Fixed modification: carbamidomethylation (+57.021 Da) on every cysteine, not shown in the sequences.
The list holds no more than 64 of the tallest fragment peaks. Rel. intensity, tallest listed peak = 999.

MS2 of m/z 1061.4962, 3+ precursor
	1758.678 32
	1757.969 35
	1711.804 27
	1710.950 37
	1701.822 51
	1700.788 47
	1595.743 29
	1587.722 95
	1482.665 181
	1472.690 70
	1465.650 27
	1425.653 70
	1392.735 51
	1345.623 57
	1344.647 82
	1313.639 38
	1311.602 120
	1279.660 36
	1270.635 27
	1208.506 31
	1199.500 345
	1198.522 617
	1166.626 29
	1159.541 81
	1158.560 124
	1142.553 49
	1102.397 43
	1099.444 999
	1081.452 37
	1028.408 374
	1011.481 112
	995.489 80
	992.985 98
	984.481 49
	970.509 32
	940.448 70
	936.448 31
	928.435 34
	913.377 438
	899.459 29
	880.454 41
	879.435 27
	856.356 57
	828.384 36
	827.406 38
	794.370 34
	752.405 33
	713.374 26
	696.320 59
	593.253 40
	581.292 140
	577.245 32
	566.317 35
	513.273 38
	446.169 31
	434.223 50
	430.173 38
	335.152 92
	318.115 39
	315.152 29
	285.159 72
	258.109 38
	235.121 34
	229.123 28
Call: GMEQFPHLAFWQDLGNLVADGCDFVCR [0.99]
Mass error: +14.4 ppm
Bonds covered: 21 of 26
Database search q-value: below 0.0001
Source protein: Cation-dependent mannose-6-phosphate receptor (M6PR, P20645)
Protein's organism: Homo sapiens
Precursor neutral mass: 3181.467 Da
Fragment ions: 229.123 (DL internal); 235.121 (PH internal); 258.109 (EQ internal); 285.159 (LGN internal); 315.152 (WQ internal); 318.115 (b3); 335.152 (y2); 434.223 (y3); 446.169 (b4); 566.317 (PHLAF internal); 577.245 (FWQD internal); 581.292 (y4); 593.253 (b5); 696.320 (y5); 794.370 (b13^2+); 856.356 (y6); 879.435 (b15^2+); 913.377 (y7); 936.448 (b16^2+); 940.448 (b8); 984.481 (b17-17^2+); 992.985 (b17^2+); 1011.481 (b9); 1028.408 (y8); 1081.452 (y9-18); 1099.444 (y9); 1158.560 (b10); 1198.522 (y10); 1311.602 (y11); 1344.647 (b11); 1425.653 (y12); 1465.650 (y13-17); 1472.690 (b12); 1482.665 (y13); 1587.722 (b13); 1595.743 (y14); 1700.788 (b14)

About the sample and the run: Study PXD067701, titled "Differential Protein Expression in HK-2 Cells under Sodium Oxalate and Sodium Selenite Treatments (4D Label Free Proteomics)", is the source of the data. The origin of the sample is Homo sapiens. Recorded for this sample: strain: HK-2; material: cells. Protease used: trypsin. Precursors were fragmented using HCD; instrument: Q Exactive.